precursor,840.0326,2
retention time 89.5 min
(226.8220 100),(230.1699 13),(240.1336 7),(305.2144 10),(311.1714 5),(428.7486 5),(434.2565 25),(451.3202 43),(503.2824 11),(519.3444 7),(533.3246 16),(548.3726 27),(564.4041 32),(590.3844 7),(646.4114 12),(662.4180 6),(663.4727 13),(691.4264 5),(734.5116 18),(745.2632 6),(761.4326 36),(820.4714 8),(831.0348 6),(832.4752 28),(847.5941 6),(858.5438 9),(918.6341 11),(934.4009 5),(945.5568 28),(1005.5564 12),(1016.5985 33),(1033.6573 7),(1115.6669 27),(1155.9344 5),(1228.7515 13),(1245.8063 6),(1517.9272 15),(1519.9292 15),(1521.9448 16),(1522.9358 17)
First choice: (tmtpro)-EVLDALAVLK(tmtpro)
Confidence: 0.99
Modified residues: a TMTpro tag on the N-terminus and a TMTpro tag on K10 | Chemical formula: C65[13C]14H137N13[15N]4O21 | Theoretical neutral mass: 1678.0526 Da | Error: -1.2 ppm | Share of listed intensity explained: 55% | Organism: Bdellovibrio bacteriovorus | Residues whose order the peaks leave open: none
Fragment ions: 451.3202: y1, 564.4041: y2, 663.4727: y3, 734.5116: y4, 847.5941: y5, 918.6341: y6, 1033.6573: y7, 1245.8063: y9, 434.2565: b1, 533.3246: b2, 646.4114: b3, 761.4326: b4, 832.4752: b5, 945.5568: b6, 1016.5985: b7, 1115.6669: b8, 1228.7515: b9, 831.0348: p-H2O²⁺, 305.2144: cleaved tag

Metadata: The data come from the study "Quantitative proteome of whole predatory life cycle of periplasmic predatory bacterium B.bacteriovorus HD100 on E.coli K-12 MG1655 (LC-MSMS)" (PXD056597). The sample derives from Bdellovibrio bacteriovorus HD100. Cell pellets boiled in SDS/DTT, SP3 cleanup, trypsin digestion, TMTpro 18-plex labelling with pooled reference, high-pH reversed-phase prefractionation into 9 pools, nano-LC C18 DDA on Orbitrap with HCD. Sample details: strain: HD100 and K-12 MG1655; material: cell pellet; genotype: wild type; medium: Ca/HEPES buffer. Proteolysis: trypsin. Acquired on Orbitrap Fusion Lumos.